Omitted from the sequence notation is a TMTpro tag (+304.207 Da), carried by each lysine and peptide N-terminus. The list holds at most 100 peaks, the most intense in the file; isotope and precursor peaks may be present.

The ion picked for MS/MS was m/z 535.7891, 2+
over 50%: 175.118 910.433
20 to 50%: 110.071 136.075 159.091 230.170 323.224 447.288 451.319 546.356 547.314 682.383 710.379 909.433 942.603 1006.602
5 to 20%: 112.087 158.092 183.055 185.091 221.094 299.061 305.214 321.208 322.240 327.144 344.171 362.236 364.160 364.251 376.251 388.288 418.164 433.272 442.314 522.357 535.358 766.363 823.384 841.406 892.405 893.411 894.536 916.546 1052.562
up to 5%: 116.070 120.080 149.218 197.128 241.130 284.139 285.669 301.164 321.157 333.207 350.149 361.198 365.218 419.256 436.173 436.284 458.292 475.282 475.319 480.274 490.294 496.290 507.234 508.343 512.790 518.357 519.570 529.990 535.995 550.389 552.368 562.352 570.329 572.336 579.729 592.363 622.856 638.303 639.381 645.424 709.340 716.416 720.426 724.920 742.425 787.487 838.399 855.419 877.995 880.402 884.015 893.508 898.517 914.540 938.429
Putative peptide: GAGGYWR (0.98)
Chemical formula: C43[13C]7H72N12[15N]2O12
Theoretical neutral mass: 1069.5630 Da
Mass error: +0.6 ppm
Cleavages seen: 6 of 6
Order not shown by the fragments: none
Assignments: {"112.087": "immonium R-NH3", "136.075": "immonium Y", "158.092": "y1-NH3", "159.091": "immonium W", "175.118": "y1", "305.214": "intact tag", "344.171": "y2-NH3", "361.198": "y2", "362.236": "b1", "433.272": "b2", "490.294": "b3", "507.234": "y3-NH3", "547.314": "b4", "638.303": "y5", "682.383": "a5", "709.340": "y6", "710.379": "b5"}

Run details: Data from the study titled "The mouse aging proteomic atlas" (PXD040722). Sample species: Mus musculus. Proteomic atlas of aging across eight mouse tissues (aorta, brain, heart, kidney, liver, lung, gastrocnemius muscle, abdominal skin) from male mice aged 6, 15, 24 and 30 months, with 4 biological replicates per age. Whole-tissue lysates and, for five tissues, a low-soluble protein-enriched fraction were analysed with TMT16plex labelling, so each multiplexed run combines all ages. Sample details: strain: C57BL/6J; genotype: wild type; mixed in run: ages 6, 15, 24 and 30 months. Peptides were produced with trypsin as the protease. The spectra were recorded on Orbitrap Fusion Lumos.